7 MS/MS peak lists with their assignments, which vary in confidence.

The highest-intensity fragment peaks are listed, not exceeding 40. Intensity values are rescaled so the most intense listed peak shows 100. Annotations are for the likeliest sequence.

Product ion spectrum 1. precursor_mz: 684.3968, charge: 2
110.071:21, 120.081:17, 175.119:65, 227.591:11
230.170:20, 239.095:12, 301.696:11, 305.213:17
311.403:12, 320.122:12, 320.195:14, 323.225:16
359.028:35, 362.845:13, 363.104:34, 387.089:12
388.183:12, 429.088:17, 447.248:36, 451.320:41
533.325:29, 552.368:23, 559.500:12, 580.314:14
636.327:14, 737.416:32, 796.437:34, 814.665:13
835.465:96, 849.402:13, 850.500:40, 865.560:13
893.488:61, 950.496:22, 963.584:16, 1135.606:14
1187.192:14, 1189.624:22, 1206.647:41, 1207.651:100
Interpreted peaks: y1 = 175.12, y7 = 835.47, y8 = 950.50, b2 = 533.33, b4 = 737.42, b5 = 850.50, b6 = 963.58, y3-NH3 = 388.18, int DGF = 320.12, F immonium = 120.08, tag ion = 305.21
Rank 1: [TMTpro]-LDGFILTER (very likely, 90%)
Chemical formula: C56[13C]7H103N13[15N]2O18
Matched intensity: 34%
Organism: Mus musculus
Order not shown by the fragments: G3-F4, T7-E8

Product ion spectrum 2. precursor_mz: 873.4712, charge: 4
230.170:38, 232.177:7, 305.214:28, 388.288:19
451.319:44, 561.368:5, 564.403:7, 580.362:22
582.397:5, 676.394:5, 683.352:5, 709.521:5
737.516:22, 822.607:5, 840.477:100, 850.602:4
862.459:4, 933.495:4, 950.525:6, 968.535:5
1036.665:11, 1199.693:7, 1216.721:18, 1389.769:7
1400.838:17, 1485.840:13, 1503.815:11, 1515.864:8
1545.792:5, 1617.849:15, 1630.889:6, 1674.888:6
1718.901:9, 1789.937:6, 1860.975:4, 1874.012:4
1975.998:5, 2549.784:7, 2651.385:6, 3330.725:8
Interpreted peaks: none
Rank 1: no peptide assigned

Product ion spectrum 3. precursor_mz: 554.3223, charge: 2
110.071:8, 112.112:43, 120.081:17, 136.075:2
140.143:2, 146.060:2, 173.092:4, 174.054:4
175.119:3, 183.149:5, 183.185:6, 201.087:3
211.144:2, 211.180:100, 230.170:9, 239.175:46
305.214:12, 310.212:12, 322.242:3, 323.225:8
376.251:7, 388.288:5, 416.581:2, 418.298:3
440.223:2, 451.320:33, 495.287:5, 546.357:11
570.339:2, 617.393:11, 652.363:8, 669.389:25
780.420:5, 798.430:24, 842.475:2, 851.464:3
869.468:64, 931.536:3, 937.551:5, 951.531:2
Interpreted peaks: none
Rank 1: no reliable match

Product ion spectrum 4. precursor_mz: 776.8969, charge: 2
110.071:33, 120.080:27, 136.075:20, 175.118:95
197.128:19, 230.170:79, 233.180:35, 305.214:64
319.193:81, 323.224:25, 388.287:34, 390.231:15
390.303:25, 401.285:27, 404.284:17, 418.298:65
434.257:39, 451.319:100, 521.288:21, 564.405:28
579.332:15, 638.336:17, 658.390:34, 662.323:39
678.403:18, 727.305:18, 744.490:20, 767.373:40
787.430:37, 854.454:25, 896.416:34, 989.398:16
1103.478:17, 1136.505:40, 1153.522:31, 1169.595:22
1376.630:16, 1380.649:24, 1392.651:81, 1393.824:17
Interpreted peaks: y1 = 451.32, y2 = 564.41, b1 = 434.26, b2 = 521.29, b4 = 727.31, b6 = 989.40, tag ion = 305.21
Rank 1: [+304.2071]-ESC[+45.9877]GLC[+45.9877]LK[+304.2071] (likely, 70%); or anything else (long shot, 30%)

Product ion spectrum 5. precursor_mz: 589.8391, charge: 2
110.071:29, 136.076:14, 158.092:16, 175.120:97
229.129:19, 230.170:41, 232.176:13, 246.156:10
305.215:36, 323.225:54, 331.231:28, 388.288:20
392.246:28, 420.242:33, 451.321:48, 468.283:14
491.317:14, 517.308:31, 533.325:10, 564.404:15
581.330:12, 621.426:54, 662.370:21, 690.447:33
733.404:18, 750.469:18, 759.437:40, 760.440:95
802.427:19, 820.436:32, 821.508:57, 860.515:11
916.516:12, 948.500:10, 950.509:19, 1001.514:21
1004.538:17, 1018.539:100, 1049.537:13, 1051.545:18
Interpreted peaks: y1 = 175.12, y2 = 246.16, y5 = 517.31, y7 = 759.44, b1 = 420.24, b2 = 533.33, b3 = 662.37, b4 = 733.40, b5 = 820.44, y1-NH3 = 158.09, y2-NH3 = 229.13, b5-H2O = 802.43, a1 = 392.25, prec-NH3^2+ = 581.33, tag ion = 305.22
Rank 1: [TMTpro]-DLEASIAR (very likely, 95%)
Chemical formula: C44[13C]7H88N12[15N]2O17
Matched intensity: 35%
Organism: Mus musculus
Order not shown by the fragments: none

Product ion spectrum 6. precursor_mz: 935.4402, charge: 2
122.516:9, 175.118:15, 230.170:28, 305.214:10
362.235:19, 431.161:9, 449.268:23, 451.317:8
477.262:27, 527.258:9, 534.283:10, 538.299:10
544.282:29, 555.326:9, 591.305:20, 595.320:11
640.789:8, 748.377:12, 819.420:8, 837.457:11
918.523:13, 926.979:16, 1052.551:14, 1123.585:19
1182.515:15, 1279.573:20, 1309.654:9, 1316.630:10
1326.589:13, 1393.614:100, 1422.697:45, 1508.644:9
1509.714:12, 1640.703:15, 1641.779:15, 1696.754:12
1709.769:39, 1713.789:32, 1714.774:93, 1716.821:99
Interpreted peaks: none
Rank 1: unassigned

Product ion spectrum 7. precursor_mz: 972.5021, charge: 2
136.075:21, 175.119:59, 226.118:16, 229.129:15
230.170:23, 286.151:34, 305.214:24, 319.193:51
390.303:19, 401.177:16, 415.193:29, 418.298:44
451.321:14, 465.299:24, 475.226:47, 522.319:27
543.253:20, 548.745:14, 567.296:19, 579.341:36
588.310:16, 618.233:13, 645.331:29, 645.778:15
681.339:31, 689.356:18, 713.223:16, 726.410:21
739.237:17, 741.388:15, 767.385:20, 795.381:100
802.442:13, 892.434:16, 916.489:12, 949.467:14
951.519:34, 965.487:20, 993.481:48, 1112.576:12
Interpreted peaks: none
Rank 1: none found

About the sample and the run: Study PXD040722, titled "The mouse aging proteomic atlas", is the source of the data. Sample: Mus musculus. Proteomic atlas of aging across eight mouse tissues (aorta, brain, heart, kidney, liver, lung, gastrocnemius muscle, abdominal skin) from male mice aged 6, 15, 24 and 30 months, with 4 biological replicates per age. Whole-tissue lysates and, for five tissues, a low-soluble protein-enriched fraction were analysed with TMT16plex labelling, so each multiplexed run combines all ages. Digest: trypsin. Which instrument? Orbitrap Fusion Lumos.